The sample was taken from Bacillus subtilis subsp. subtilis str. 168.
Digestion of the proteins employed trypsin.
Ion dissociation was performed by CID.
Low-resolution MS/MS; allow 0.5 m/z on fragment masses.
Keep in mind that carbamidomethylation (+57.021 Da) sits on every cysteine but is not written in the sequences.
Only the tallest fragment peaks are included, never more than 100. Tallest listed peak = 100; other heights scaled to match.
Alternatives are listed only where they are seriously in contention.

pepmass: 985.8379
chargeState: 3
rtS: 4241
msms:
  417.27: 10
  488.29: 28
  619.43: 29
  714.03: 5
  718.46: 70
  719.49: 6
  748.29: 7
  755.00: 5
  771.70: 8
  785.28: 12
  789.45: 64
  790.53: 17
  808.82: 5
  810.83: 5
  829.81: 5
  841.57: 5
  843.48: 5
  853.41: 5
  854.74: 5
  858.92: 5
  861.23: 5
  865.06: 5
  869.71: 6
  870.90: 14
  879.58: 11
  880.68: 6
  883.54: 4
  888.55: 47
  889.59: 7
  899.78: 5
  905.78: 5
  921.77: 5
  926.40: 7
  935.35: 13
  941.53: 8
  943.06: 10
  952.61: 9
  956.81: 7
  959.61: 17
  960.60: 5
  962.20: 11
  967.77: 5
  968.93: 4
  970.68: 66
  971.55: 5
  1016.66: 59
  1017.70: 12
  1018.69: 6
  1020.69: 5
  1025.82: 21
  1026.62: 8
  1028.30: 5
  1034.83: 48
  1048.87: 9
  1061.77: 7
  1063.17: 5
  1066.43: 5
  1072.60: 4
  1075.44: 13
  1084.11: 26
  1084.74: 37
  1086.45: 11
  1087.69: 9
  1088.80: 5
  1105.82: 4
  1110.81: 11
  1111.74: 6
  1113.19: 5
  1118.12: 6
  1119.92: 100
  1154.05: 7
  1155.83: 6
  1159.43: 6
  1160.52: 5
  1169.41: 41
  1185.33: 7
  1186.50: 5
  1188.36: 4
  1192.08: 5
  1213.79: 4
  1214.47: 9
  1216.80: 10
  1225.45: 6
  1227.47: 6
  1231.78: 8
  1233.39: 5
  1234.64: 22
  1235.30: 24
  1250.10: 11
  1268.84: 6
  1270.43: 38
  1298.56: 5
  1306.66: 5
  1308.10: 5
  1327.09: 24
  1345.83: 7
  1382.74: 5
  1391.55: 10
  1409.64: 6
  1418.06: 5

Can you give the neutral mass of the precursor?
2954.492 Da; that is (m/z − 1.00728) times 3.

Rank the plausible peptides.
GGVIMDVINAEQAKIAEEAGAVAVMALER - 99%

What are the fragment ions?
417.27	y3
488.29	y4
619.43	y5
718.46	y6
789.45	y7
888.55	y8
959.61	y9
1016.66	y10
1087.69	y11
1216.80	y12
1345.83	y13
865.06	y17²⁺
1086.45	y21²⁺
1250.10	y24²⁺
714.03	b14²⁺
870.90	b17²⁺
935.35	b18²⁺
970.68	b19²⁺
1034.83	b21²⁺
1084.11	b22²⁺
1119.92	b23²⁺
1169.41	b24²⁺
1234.64	b25²⁺
1270.43	b26²⁺
1327.09	b27²⁺
1391.55	b28²⁺
952.61	b10-H2O
1025.82	b21-H2O²⁺
1110.81	b23-H2O²⁺
719.49	y6+i
790.53	y7+i
889.59	y8+i
960.60	y9+i
1017.70	y10+i
1088.80	y11+i

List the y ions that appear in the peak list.
y3, y4, y5, y6, y7, y8, y9, y10, y11, y12, y13, y17, y21 and y24.

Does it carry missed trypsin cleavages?
1 (after K14).